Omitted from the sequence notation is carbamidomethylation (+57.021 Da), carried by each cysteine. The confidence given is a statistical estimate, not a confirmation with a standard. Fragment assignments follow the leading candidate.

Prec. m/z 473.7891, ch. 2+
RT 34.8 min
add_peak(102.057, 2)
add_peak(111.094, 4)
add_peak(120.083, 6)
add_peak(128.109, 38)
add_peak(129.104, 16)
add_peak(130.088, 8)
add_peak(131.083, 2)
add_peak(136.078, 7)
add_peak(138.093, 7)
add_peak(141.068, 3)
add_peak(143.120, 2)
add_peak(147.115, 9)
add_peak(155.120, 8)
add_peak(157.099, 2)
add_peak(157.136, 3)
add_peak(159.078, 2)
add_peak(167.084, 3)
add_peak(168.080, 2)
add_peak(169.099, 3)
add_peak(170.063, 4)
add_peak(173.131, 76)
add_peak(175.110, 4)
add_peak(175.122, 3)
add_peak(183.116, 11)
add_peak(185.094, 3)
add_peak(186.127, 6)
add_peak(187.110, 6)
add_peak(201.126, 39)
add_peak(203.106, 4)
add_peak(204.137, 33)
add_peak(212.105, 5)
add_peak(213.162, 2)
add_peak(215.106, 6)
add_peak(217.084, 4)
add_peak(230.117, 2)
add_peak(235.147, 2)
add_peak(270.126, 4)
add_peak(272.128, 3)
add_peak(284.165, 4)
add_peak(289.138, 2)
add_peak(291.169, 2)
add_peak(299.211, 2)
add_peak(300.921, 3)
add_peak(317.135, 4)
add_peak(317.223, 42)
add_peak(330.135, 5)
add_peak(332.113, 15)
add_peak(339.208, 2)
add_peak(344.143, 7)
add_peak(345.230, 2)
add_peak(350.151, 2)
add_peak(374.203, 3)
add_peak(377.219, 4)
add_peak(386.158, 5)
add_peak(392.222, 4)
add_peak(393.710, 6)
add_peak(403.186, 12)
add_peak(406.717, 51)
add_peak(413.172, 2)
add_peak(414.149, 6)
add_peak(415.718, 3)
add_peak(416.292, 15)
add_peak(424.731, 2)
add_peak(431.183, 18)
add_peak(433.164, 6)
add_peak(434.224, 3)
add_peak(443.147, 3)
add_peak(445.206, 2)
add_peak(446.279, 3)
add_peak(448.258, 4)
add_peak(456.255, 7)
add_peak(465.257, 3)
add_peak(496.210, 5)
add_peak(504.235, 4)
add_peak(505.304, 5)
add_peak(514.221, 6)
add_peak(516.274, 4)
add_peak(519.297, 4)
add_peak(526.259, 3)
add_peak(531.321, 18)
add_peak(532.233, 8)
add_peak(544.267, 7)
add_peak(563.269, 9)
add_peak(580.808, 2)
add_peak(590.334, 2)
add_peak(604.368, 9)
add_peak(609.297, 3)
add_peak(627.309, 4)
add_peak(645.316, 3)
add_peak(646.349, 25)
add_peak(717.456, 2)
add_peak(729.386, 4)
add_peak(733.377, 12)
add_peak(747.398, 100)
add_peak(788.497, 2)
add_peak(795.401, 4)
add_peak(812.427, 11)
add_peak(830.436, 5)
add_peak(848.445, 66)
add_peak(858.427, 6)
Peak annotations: y1 = 147.12; y2 = 204.14; y3 = 291.17; y4 = 392.22; y5 = 505.30; y6 = 604.37; y7 = 717.46; y8 = 788.50; b2 = 159.08; b3 = 230.12; y1-H2O = 129.10; y1-NH3 = 130.09; y2-H2O = 186.13; y2-NH3 = 187.11; y4-H2O = 374.20; b2-H2O = 141.07; b3-H2O = 212.11; a2 = 131.08
Peptide call: GTAIVITSGK
Estimated confidence: 90%
Mods: none; Calculated mass: 945.5495 Da; Share of listed intensity explained: 13%; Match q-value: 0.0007; Order taken from the database: G1-T2
Apparently also in the isolation window: VDGLEVCR [z=2] - y1 = 175.12; b2 = 215.11; b3 = 272.13; y3 = 434.22; y4 = 563.27; y6 = 733.38

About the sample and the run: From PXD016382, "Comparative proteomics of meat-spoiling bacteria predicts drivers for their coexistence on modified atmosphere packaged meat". Sample details: material: bacterial cells; medium: meat simulation medium; time: exponential growth phase. Peptides were generated by digestion with trypsin. Recorded with HCD fragmentation (instrument: Q Exactive HF-X).